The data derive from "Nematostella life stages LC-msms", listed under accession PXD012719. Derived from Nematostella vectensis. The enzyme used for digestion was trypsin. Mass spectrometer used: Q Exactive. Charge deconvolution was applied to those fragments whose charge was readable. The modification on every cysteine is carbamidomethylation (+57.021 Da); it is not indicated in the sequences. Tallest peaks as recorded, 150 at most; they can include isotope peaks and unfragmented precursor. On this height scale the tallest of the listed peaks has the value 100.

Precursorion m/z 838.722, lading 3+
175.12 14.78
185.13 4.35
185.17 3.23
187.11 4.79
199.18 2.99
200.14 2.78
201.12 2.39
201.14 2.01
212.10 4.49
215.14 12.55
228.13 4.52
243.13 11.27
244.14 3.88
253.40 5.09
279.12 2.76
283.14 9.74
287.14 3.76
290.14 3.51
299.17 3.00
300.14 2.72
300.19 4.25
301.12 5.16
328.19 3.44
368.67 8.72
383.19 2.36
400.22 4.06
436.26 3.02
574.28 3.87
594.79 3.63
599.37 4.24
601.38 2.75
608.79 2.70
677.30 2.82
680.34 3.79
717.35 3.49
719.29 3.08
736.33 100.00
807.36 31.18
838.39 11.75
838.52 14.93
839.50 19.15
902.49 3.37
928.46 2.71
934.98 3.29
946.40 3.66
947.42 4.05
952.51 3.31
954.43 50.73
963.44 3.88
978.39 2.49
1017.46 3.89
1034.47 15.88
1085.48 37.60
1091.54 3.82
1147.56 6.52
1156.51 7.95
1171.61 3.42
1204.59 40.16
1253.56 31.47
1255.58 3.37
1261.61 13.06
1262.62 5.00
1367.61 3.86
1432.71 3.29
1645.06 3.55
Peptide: TANLGQCFAAINPAMFAPGYEDR
Match confidence: 99%
Modifications: only the fixed ones
Elemental formula: C110H164N30O34S2
Bonds covered: 13 of 22
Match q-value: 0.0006
Protein match: Malate dehydrogenase (NEMVEDRAFT_v1g202059, A7RTU3)
Location: 298-320
Organism: Nematostella vectensis
Order not fixed by the main ion series: T1-N3, G5-A9, P18-E21
Annotated peaks: 175.12: y1, 185.13: internal AI, 200.14: internal NL-CO, 212.10: internal NP, 228.13: internal NL, 279.12: internal MF, 283.14: internal NPA, 287.14: b3, 290.14: y2, 299.17: internal ANL, 300.14: internal PAM, 368.67: y6^2, 383.19: b4-NH3, 400.22: b4, 719.29: y6-NH3, 736.33: y6, 807.36: y7, 946.40: b9-NH3, 954.43: y8, 963.44: b9, 1017.46: b10-NH3, 1034.47: b10, 1085.48: y9, 1147.56: b11, 1156.51: y10, 1253.56: y11, 1261.61: b12, 1367.61: y12